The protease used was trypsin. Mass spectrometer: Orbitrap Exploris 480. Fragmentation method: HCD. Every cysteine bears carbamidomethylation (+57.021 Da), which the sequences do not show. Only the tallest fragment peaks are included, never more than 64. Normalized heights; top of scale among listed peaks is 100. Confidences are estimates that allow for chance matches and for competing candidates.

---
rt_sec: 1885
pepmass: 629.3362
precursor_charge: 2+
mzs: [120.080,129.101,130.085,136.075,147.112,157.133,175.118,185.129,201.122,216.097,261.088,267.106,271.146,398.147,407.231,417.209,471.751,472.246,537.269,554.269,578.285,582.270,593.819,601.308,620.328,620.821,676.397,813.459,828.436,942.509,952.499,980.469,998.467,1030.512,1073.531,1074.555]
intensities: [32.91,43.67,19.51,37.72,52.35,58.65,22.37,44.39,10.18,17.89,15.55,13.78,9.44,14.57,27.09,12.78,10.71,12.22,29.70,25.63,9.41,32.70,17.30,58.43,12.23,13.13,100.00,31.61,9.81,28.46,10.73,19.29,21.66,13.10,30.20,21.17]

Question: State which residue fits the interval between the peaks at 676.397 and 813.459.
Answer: The difference is 137.062, which corresponds to histidine (H), residue mass 137.059.

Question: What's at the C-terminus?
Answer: Lysine, i.e. K.

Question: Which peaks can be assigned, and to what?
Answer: 120.08 immonium F; 129.10 y1-H2O; 130.09 y1-NH3; 147.11 y1; 157.13 a2; 185.13 b2; 261.09 internal-ME; 267.11 internal-EH; 398.15 internal-MEH; 407.23 y7^2+; 417.21 internal-PAFT; 471.75 y8^2+; 537.27 y9^2+; 554.27 a5; 582.27 b5; 593.82 y10^2+; 620.33 precursor-H2O^2+; 620.82 precursor-NH3^2+; 676.40 y6; 813.46 y7; 942.51 y8; 980.47 b9-H2O; 998.47 b9; 1073.53 y9

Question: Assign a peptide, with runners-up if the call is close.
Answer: ALMEHPAFTLK
Conf.: firm

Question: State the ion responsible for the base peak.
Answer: m/z 676.397: y6, the last 6 residues (PAFTLK), charge 1+.

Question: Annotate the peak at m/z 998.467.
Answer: m/z 998.467 corresponds to b9, i.e. the first 9 residues (ALMEHPAFT), charge 1+.